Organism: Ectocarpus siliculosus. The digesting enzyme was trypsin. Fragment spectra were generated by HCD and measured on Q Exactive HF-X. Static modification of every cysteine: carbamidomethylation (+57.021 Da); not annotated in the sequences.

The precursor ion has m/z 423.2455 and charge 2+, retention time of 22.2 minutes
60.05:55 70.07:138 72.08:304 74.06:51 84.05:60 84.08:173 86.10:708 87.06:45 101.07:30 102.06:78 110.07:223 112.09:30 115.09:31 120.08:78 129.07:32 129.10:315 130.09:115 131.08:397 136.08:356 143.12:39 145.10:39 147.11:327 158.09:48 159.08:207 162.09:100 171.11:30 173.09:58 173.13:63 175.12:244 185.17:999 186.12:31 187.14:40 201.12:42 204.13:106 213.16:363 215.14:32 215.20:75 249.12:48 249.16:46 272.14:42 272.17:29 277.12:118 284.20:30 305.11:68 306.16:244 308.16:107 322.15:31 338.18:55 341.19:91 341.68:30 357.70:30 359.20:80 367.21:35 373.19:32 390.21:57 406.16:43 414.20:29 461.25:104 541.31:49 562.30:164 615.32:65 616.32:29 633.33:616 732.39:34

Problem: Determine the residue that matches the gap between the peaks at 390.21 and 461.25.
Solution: That is a gap of 71.04, so it matches alanine (A) (residue mass 71.04).

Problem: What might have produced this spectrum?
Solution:
- LVATATNR | high, 99%

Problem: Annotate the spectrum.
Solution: 72.08: imm. V | 74.06: imm. T | 86.10: imm. L/I | 87.06: imm. N | 112.09: imm. R-NH3 | 143.12: internal VA-CO | 145.10: internal AT-CO | 158.09: y1-NH3 | 171.11: internal VA | 173.09: internal AT | 175.12: y1 | 185.17: a2 | 213.16: b2 | 272.14: y2-NH3 | 284.20: b3 | 357.70: y7-H2O 2+ | 373.19: y3-NH3 | 390.21: y3 | 461.25: y4 | 562.30: y5 | 615.32: y6-H2O | 633.33: y6